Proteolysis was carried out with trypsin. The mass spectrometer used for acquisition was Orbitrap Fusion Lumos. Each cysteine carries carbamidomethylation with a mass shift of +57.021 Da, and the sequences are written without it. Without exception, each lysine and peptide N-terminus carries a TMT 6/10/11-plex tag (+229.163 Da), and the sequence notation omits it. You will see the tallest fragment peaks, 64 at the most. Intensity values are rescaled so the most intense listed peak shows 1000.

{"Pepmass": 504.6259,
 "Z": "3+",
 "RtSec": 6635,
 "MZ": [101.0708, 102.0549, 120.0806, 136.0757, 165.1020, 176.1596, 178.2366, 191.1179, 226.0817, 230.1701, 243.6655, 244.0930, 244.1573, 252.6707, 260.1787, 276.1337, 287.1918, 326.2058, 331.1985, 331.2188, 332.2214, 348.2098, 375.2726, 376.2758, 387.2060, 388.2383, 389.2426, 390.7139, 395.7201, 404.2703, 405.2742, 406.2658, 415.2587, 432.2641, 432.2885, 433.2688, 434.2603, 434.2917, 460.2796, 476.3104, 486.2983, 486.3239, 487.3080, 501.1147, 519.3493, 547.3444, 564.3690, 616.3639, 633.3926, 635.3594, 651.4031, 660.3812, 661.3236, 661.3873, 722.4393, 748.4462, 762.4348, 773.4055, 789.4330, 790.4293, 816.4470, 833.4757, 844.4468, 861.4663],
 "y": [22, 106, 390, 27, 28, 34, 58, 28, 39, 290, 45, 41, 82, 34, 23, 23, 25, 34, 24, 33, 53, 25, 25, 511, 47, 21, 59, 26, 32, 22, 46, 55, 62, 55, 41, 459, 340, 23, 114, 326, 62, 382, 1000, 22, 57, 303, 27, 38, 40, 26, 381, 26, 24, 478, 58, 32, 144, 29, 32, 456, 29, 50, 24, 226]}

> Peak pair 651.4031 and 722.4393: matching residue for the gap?
A difference of 71.0362 is observed; it matches alanine (A), residue mass 71.0371.

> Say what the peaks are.
487.3080 is y2-NH3+; 376.2758 is y1+; 661.3873 is b4+; 790.4293 is b5+; 120.0806 is imm. F; 486.3239 is y2-H2O+; 651.4031 is y3+; 434.2603 is b2+; 547.3444 is b3+; 230.1701 is whole tag; 861.4663 is b6+; 762.4348 is a5+; 102.0549 is imm. E; 244.1573 is y2-NH3++; 722.4393 is y4+; 519.3493 is a3+; 406.2658 is a2+; 833.4757 is y5-H2O+; 244.0930 is internal-NE; 633.3926 is y3-H2O+; 226.0817 is internal-NE-H2O; 252.6707 is y2++; 326.2058 is y3++; 773.4055 is b5-NH3+; 287.1918 is b1+; 844.4468 is b6-NH3+; 276.1337 is internal-FQ; 101.0708 is imm. Q

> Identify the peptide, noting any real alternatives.
GFLNEAFQK, probability 99%

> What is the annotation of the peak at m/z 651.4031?
The peak at m/z 651.4031 is the ion y3+, which here means the last 3 residues (FQK), charge 1+.

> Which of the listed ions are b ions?
b1, b2, b3, b4, b5 and b6.

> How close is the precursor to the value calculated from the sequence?
m/z calculated: 504.6256. Resulting error: +0.6 ppm.

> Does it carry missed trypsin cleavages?
Missed sites: 0.